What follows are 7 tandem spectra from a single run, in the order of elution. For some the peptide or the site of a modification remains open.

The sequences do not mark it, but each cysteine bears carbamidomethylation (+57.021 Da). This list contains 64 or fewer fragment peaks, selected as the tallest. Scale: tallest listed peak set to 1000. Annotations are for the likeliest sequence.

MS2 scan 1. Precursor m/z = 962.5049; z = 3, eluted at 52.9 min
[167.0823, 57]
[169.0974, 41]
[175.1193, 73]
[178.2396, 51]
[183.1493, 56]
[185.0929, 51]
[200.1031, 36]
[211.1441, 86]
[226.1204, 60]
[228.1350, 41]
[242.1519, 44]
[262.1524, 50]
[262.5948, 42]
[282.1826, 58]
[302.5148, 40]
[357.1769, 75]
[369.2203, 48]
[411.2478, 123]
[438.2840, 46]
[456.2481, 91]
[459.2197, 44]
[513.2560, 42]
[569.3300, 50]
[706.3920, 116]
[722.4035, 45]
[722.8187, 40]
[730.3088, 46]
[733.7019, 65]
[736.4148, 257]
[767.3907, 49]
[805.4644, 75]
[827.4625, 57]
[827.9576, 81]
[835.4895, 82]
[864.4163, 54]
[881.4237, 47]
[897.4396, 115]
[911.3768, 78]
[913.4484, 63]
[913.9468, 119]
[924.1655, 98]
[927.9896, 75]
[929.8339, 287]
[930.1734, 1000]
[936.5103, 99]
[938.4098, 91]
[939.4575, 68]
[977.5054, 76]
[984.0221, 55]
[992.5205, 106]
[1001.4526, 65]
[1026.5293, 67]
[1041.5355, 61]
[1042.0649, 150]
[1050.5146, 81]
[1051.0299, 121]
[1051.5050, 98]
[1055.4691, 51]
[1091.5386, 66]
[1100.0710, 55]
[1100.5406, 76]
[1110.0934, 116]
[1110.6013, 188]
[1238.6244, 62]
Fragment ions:
m/z 175.1193: y1
m/z 242.1519: b2
m/z 357.1769: b3
m/z 411.2478: y3
m/z 456.2481: b4
m/z 569.3300: b5
m/z 706.3920: b6
m/z 722.4035: y13-H3PO4²⁺
m/z 736.4148: y6
m/z 805.4644: b7
m/z 827.4625: y15-H3PO4²⁺
m/z 827.9576: y15-H3PO4²⁺ iso1
m/z 835.4895: y7
m/z 927.9896: y18-H3PO4²⁺
m/z 929.8339: parent-H3PO4³⁺
m/z 939.4575: y17-H2O²⁺
m/z 1110.0934: y21-H3PO4²⁺
m/z 1110.6013: y21-H3PO4²⁺ iso1
Suggested sequence: LQDVIHVQGGSPLQAS(+79.97)PDKVPLDVHR - fairly confident, 85%; anything else - doubtful, 15%
PTMs: phosphorylation on S16 | Calculated monoisotopic mass: 2884.4597 Da | Mass error: +11.5 ppm | Protein: cGMP-dependent protein kinase 2 (Prkg2, Q61410) | Protein positions: 82-107

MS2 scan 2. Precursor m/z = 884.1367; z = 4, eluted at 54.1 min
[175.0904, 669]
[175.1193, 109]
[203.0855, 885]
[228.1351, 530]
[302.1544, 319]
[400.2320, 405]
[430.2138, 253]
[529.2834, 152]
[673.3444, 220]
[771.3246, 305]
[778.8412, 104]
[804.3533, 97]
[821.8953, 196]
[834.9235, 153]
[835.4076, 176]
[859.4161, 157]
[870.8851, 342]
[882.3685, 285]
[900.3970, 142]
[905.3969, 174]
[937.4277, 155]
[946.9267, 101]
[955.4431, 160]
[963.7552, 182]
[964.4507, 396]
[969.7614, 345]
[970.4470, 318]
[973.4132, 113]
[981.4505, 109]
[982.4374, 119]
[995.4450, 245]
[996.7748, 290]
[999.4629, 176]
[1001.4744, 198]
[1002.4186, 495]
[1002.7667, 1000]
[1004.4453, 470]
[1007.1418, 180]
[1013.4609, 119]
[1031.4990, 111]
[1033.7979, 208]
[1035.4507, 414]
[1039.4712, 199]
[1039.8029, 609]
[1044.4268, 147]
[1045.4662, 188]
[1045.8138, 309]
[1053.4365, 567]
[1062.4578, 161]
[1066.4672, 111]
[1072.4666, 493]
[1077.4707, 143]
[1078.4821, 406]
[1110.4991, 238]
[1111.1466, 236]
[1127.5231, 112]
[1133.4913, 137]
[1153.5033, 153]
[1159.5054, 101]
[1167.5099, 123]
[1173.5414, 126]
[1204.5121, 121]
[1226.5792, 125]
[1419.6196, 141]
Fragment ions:
m/z 175.0904: a2
m/z 175.1193: y1
m/z 203.0855: b2
m/z 228.1351: int. VQ
m/z 302.1544: b3
m/z 400.2320: y3
m/z 430.2138: b4
m/z 529.2834: b5
m/z 673.3444: y6-H3PO4
m/z 771.3246: y6
m/z 778.8412: y14²⁺
m/z 821.8953: y16-H3PO4²⁺
m/z 859.4161: b8
m/z 870.8851: y16²⁺
m/z 882.3685: y7-NH3
m/z 905.3969: y17-H3PO4²⁺
m/z 973.4132: y26³⁺
m/z 1002.4186: y27³⁺
m/z 1004.4453: y19-H3PO4²⁺
m/z 1035.4507: y28³⁺
m/z 1044.4268: y8-H2O
m/z 1053.4365: y19²⁺
m/z 1062.4578: y8
m/z 1077.4707: b20-H2O²⁺
m/z 1111.1466: y30³⁺
m/z 1133.4913: y9
m/z 1153.5033: y21²⁺
m/z 1204.5121: y10
m/z 1419.6196: y13
Suggested sequence: AMVQVSDQTMHSIPTS(+79.97)PSHGSAAAYQGFS(+79.97)PQR - confident, 98%
PTMs: phosphorylation on S16 and phosphorylation on S29 | Calculated monoisotopic mass: 3532.4942 Da | Mass error: +6.6 ppm | Protein: Pleckstrin homology domain containing, family A member 5 (Plekha5, E9Q6H8) | Protein positions: 535-566

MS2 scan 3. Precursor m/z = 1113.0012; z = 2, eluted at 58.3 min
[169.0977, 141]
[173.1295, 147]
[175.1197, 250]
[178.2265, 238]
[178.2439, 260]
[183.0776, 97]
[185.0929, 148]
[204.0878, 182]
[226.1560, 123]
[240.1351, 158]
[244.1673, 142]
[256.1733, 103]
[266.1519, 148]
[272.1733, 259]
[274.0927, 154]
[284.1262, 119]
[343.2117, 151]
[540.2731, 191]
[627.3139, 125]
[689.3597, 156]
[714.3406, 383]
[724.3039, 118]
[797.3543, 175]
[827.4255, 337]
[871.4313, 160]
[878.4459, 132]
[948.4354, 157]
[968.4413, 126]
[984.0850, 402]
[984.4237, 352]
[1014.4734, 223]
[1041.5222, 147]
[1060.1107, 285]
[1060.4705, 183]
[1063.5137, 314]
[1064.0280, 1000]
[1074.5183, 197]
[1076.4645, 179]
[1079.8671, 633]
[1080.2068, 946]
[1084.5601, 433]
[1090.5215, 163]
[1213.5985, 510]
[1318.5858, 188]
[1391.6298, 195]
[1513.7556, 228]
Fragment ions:
m/z 175.1197: y1
m/z 540.2731: y4
m/z 627.3139: y5
m/z 714.3406: y6
m/z 827.4255: y7
m/z 878.4459: y16²⁺
m/z 1064.0280: parent-H3PO4²⁺
m/z 1084.5601: y10
m/z 1213.5985: y11
m/z 1513.7556: y14
Suggested sequence: S(+79.97)SAGSLESNVEGSIISSPHMR - tentative, 60%; SS(+79.97)AGSLESNVEGSIISSPHMR - doubtful, 15%; SSAGS(+79.97)LESNVEGSIISSPHMR - doubtful, 15%
Protein: IQ motif and Sec7 domain 1 (Iqsec1, E9PUA3) | Protein positions: 923-943

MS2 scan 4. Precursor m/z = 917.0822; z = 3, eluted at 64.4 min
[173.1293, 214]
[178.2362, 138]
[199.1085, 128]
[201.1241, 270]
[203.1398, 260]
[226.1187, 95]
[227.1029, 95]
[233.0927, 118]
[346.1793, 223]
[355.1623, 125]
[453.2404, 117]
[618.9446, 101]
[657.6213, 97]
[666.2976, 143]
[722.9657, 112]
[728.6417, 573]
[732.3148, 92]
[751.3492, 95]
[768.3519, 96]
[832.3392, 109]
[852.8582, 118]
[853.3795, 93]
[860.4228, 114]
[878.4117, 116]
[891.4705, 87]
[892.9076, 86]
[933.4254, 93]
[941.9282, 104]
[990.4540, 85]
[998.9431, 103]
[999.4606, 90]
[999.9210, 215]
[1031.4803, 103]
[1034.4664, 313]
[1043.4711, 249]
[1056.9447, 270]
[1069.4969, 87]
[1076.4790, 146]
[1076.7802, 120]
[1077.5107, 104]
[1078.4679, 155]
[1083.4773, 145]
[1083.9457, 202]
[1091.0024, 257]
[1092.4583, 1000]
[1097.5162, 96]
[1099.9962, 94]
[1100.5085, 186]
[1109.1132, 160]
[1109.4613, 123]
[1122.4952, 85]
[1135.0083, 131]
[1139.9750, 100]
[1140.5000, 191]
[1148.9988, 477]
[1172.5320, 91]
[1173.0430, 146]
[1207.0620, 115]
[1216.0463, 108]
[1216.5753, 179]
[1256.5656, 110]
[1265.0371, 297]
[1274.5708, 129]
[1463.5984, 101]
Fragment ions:
m/z 203.1398: y2
m/z 226.1187: b2-H2O
m/z 227.1029: b2-NH3
m/z 453.2404: y4
m/z 732.3148: b13²⁺
m/z 852.8582: b16-H3PO4²⁺
m/z 999.9210: b18²⁺
m/z 1031.4803: b9
m/z 1043.4711: b20-H3PO4²⁺
m/z 1056.9447: b19²⁺
m/z 1083.9457: b20-NH3²⁺
m/z 1092.4583: b20²⁺
m/z 1099.9962: b21-H3PO4²⁺
m/z 1140.5000: b21-NH3²⁺
m/z 1148.9988: b21²⁺
m/z 1265.0371: b23-H2O²⁺
Suggested sequence: KDKEETEGNESSEATS(+79.97)PVNAIYSLA - leaning, 80%; KDKEETEGNESSEAT(+79.97)SPVNAIYSLA - doubtful, 10%
Protein: Neurofascin (Nfasc, Q810U3) | Protein positions: 1216-1240

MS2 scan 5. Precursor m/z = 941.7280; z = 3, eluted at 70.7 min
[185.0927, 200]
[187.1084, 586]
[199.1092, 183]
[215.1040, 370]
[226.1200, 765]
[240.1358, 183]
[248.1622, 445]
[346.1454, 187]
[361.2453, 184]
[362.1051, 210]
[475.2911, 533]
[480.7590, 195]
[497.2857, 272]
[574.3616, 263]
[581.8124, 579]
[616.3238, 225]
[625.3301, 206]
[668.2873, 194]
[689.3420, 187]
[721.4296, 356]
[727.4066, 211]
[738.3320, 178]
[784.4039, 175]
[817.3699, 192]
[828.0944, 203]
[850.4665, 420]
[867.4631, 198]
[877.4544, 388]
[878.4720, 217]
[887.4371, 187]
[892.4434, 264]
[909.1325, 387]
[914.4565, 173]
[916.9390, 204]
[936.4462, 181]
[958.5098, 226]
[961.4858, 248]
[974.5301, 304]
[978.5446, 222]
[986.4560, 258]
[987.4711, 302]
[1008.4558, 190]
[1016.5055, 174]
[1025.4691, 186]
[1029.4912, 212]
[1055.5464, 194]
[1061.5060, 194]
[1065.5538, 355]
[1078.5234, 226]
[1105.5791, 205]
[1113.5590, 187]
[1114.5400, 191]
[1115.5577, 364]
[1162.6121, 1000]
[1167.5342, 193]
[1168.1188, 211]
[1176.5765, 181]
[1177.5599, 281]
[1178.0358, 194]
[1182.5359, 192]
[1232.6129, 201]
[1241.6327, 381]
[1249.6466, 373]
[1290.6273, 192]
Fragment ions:
m/z 187.1084: a2
m/z 215.1040: b2
m/z 248.1622: y2
m/z 346.1454: b3
m/z 361.2453: y3
m/z 475.2911: y4
m/z 480.7590: y8-H2O²⁺
m/z 574.3616: y5
m/z 581.8124: y10²⁺
m/z 616.3238: y11-H2O²⁺
m/z 625.3301: y11²⁺
m/z 721.4296: y6
m/z 850.4665: y7
m/z 978.5446: y8
m/z 1065.5538: y9
m/z 1162.6121: y10
m/z 1232.6129: y11-NH3
m/z 1249.6466: y11
Suggested sequence: DVMSDET(+79.97)NNEETESPSQEFVNITK - tentative, 40%; DVMS(+79.97)DETNNEETESPSQEFVNITK - tentative, 40%; DVMSDETNNEET(+79.97)ESPSQEFVNITK - doubtful, 10%; DVMSDETNNEETES(+79.97)PSQEFVNITK - doubtful, 5%
Protein: Microtubule-associated protein 1B (Map1b, P14873) | Protein positions: 1138-1161

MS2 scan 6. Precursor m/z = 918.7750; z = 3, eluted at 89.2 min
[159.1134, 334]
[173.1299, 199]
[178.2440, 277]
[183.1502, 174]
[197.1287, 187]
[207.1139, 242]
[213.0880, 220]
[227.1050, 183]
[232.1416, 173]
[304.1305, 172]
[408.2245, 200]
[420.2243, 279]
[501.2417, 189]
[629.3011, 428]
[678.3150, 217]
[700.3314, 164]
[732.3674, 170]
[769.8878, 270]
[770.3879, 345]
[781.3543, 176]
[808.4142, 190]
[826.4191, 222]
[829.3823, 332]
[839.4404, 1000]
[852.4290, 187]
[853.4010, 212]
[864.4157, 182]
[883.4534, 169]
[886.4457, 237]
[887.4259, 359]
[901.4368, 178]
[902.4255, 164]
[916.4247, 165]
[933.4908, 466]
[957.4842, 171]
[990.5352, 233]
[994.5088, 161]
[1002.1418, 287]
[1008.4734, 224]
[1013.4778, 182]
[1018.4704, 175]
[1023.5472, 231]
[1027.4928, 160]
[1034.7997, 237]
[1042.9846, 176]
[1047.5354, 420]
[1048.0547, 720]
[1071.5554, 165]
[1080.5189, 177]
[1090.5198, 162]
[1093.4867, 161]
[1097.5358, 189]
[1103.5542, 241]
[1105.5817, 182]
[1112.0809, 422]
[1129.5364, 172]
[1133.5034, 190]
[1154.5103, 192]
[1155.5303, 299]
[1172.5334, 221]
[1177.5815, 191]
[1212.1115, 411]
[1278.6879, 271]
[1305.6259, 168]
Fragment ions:
m/z 232.1416: y2
m/z 304.1305: b3-H3PO4
m/z 420.2243: y8²⁺
m/z 501.2417: y5
m/z 629.3011: y6
m/z 678.3150: b11-NH3²⁺
m/z 769.8878: y14²⁺
m/z 770.3879: y14²⁺ iso1
m/z 826.4191: y15²⁺
m/z 839.4404: y8
m/z 933.4908: y17²⁺
m/z 1023.5472: y10
m/z 1047.5354: y19²⁺
m/z 1212.1115: y22-NH3²⁺
Suggested sequence: S(+79.97)FSMQDLTLIRDEDALPLQGPDGR - tentative, 55%; SFS(+79.97)MQDLTLIRDEDALPLQGPDGR - doubtful, 35%
Protein: Receptor expression-enhancing protein 2 (Reep2, Q8VCD6) | Protein positions: 150-173

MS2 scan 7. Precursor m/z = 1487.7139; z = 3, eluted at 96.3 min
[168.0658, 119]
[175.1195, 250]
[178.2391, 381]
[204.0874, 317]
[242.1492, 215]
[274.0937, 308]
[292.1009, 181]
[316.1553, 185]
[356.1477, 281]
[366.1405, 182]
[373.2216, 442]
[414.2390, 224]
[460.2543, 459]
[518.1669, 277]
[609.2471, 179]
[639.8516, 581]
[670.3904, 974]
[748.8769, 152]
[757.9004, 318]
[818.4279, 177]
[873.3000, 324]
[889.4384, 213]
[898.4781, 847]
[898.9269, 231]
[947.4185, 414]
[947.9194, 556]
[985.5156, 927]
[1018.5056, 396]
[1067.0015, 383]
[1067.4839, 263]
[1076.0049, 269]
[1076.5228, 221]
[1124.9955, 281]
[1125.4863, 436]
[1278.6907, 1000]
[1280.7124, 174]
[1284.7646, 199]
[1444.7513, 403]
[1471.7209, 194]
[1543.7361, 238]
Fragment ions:
m/z 175.1195: y1
m/z 242.1492: b2
m/z 356.1477: int. PEE
m/z 373.2216: y3
m/z 414.2390: b4
m/z 460.2543: y4
m/z 639.8516: y12²⁺
m/z 670.3904: y6
m/z 898.4781: y8
m/z 947.4185: y17²⁺
m/z 947.9194: y17²⁺ iso1
m/z 985.5156: y9
m/z 1076.0049: y20-H3PO4²⁺
m/z 1124.9955: y20²⁺
m/z 1278.6907: y12
m/z 1444.7513: y14-H3PO4
m/z 1471.7209: b13-NH3
Suggested sequence: QLTACPELPHNVQEILGLAQPEEPSS(+79.97)PS(+79.97)PPVSPMPLSPTR - leaning, 75%; QLTACPELPHNVQEILGLAQPEEPS(+79.97)SPS(+79.97)PPVSPMPLSPTR - doubtful, 10%; anything else - doubtful, 15%
Protein: TBC1 domain family member 17 (Tbc1d17, Q8BYH7) | Protein positions: 577-616

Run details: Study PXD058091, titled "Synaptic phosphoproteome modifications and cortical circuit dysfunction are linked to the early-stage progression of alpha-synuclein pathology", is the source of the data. Derived from Mus musculus. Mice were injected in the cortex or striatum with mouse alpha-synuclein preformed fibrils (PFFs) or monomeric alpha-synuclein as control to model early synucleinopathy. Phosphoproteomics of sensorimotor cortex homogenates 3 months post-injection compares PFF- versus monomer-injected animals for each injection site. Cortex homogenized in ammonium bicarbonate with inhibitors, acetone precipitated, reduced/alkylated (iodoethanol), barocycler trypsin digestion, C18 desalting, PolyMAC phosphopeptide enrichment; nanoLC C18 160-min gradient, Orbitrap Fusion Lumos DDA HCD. Sample conditions: strain: C57; material: sensorimotor cortex homogenate; treatment: alpha-synuclein preformed fibrils; time: 3 months post-injection; extract: phosphopeptide enrichment (PolyMAC). Proteins were digested with trypsin. The mass spectrometer used was Orbitrap Fusion Lumos, with HCD as the fragmentation method.